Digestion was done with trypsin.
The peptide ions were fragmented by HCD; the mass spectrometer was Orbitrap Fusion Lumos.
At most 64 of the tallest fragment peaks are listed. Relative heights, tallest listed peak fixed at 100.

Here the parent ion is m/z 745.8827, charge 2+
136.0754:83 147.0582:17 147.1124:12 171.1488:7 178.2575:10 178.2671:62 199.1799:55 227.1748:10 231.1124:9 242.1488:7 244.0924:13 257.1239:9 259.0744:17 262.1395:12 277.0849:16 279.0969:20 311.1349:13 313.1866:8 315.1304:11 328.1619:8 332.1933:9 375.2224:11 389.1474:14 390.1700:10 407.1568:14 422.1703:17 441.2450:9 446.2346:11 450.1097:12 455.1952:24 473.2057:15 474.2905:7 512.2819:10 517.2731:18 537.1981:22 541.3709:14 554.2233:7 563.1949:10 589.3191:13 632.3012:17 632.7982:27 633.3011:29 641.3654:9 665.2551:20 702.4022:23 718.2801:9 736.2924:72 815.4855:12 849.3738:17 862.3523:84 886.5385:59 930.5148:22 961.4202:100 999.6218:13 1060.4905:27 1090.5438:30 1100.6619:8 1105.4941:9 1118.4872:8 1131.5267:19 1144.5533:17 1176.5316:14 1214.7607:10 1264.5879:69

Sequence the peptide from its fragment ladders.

The precursor sits at m/z 745.8827 with charge 2+, so the neutral mass is 1489.751 Da.

We read the y series from the C-terminus, starting from water plus a proton (19.018):
y1 147.1124: +128.0946 = K
y2 262.1395: +115.0271 = D
y3 375.2224: +113.0829 = L/I
y4 474.2905: +99.0681 = V
y5 589.3191: +115.0286 = D
y6 702.4022: +113.0831 = L/I
y7 815.4855: +113.0833 = L/I
y8 930.5148: +115.0293 = D
y9 1090.5438: +160.0290 = C(+57.02)
y? 1264.5879: +174.0441 = possibly S + S
Last y ion to whole peptide (MH+): 226.17 = possibly L/I + L/I

So far the sequence reads [226.17 Da][174.0441 Da]C(+57.02)DLLDVLDK, with masses in place of the unread parts. Read L as L or I.

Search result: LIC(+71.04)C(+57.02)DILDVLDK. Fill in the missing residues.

226.17: LI, 226.168 by calculation
174.0441: C(+71.04), 174.046 by calculation
The peptide's calculated mass is 1489.752 Da.

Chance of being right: 0.90
Peaks accounted for: y1 147.1124; a2 199.1799; b2 227.1748; y2 262.1395; y3 375.2224; C(+57.02)DI internal 389.1474; C(+71.04)C(+57.02)D internal 450.1097; y4 474.2905; IC(+71.04)C(+57.02)D internal 563.1949; y5 589.3191; y10++ 632.7982; y10++ 13C 633.3011; y6 702.4022; y7 815.4855; y8 930.5148; y9 1090.5438; y10 1264.5879